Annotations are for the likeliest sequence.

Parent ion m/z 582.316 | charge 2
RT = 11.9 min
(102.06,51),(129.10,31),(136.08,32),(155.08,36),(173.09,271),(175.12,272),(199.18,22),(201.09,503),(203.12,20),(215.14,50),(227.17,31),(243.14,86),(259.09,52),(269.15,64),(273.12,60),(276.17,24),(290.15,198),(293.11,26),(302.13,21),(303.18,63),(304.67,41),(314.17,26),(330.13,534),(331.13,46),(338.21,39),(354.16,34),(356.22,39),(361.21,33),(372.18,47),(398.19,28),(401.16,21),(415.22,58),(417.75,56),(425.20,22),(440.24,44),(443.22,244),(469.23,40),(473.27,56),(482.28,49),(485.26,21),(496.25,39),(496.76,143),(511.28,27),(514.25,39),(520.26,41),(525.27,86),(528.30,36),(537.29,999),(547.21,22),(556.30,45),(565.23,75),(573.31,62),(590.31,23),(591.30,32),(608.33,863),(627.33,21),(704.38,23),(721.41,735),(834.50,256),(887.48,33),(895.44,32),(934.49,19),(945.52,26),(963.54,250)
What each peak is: 537.29 is y5 | 608.33 is y6 | 721.41 is y7 | 330.13 is b3 | 201.09 is b2 | 175.12 is y1 | 173.09 is a2 | 834.50 is y8 | 963.54 is y9 | 443.22 is b4 | 243.14 is internal EL | 269.15 is y5^2 | 303.18 is y3 | 573.31 is p-18^2 | 415.22 is a4 | 417.75 is y8^2 | 473.27 is y9-18^2 | 259.09 is internal EE | 102.06 is Imm-E | 215.14 is internal EL-28 | 482.28 is y9^2 | 372.18 is internal EEL | 556.30 is b5 | 440.24 is y4 | 304.67 is y6^2 | 520.26 is y5-17 | 361.21 is y7^2 | 591.30 is y6-17 | 704.38 is y7-17 | 425.20 is b4-18 | 302.13 is a3 | 485.26 is internal EELL | 627.33 is b6
Sequence: AEELLAPHGAR 0.99
Chemical formula: C50H82N16O16; Intensity explained: 82%; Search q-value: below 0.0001; Protein: Glutamate--cysteine ligase (C3Y92_10885, A0A4P6I1N4); Location: 88-98; Stretches of unproven order: A1-E2, G9-A10

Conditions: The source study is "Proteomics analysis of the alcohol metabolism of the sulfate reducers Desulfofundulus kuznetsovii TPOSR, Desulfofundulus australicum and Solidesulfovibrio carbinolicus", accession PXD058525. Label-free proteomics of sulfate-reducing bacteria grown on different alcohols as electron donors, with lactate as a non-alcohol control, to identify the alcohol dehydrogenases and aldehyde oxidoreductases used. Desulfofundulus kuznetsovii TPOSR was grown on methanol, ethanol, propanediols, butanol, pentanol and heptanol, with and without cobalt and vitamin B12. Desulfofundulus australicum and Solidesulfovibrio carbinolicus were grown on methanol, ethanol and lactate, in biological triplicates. Cleavage enzyme: trypsin. Peptides were fragmented with HCD and the spectra were recorded on Orbitrap Exploris 480.